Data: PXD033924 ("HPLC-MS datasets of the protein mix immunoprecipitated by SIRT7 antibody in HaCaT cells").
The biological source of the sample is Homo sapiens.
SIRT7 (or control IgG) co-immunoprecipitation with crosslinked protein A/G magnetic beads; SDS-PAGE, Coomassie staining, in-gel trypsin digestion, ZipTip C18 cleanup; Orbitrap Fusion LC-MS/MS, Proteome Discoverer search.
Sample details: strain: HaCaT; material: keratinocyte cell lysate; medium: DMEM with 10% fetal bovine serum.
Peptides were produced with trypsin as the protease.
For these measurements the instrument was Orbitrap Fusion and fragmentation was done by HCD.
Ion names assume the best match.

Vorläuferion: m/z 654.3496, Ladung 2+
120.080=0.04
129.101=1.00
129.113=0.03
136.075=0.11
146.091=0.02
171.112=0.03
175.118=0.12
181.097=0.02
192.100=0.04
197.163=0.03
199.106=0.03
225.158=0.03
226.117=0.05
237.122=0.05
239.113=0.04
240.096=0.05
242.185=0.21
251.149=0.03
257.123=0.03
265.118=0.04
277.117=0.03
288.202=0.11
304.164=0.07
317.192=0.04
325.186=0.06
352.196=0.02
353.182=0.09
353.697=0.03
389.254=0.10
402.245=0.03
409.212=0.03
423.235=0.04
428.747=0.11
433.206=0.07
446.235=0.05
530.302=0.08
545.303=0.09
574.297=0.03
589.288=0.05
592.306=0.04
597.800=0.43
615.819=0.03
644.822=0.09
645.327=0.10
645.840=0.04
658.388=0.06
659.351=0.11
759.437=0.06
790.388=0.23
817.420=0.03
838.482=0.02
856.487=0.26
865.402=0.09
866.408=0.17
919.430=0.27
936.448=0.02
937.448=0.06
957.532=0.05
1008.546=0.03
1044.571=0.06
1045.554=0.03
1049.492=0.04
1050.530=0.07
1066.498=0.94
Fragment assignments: 1066.498 [y8], 597.800 [y9(2+)], 919.430 [y7], 242.185 [b2], 175.118 [y1], 288.202 [y2], 389.254 [b3], 645.327 [precursor-18(2+)], 589.288 [y9-17(2+)], 120.080 [immonium F], 1049.492 [y8-17], 645.840 [precursor-17(2+)], 225.158 [b2-17], 129.113 [immonium R]
Peptide call: LKFWDMAQLR
Assignment confidence: 0.95
Mods: none
Molecular formula: C61H94N16O14S
Calculated mass: 1306.6856 Da
Error: -0.7 ppm
Matched intensity: 39%
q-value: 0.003
Organism: Homo sapiens
Neutral mass: 1306.685 Da
Residues whose order the peaks leave open: W4-Q8